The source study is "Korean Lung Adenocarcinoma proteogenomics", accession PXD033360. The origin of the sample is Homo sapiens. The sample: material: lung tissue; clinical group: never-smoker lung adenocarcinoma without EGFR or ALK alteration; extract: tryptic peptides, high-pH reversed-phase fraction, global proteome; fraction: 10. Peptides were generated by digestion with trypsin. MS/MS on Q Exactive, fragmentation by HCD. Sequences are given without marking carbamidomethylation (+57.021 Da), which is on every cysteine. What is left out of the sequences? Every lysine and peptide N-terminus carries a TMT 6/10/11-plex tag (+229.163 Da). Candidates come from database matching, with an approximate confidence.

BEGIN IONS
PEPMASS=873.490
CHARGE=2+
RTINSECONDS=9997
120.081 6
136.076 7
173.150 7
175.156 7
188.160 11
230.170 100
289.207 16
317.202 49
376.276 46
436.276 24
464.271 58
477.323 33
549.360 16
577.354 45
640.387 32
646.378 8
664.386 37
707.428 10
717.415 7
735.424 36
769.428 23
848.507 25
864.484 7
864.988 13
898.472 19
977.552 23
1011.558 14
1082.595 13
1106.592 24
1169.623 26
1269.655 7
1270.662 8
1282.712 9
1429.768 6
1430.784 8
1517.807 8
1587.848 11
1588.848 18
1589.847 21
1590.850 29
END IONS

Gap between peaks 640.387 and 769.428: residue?
Measured gap 129.041 versus residue mass 129.043: a match to glutamate (E).

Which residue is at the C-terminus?
The residue is lysine (K).

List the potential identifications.
SFLSALEEYTK (confident)

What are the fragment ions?
120.08 imm(F), 136.08 imm(Y), 230.17 whole tag, 289.21 a1, 317.20 b1, 376.28 y1, 436.28 a2, 464.27 b2, 477.32 y2, 549.36 a3, 577.35 b3, 640.39 y3, 646.38 b4-H2O, 664.39 b4, 707.43 a5, 717.42 b5-H2O, 735.42 b5, 769.43 y4, 848.51 b6, 864.48 parent-H2O++, 864.99 parent-H2O++ isotope, 898.47 y5, 977.55 b7, 1011.56 y6, 1082.60 y7, 1106.59 b8, 1169.62 y8, 1269.66 b9, 1270.66 b9 isotope, 1282.71 y9, 1429.77 y10, 1430.78 y10 isotope

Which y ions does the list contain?
y1, y2, y3, y4, y5, y6, y7, y8, y9 and y10.

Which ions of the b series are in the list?
b1, b2, b3, b4, b5, b6, b7, b8 and b9.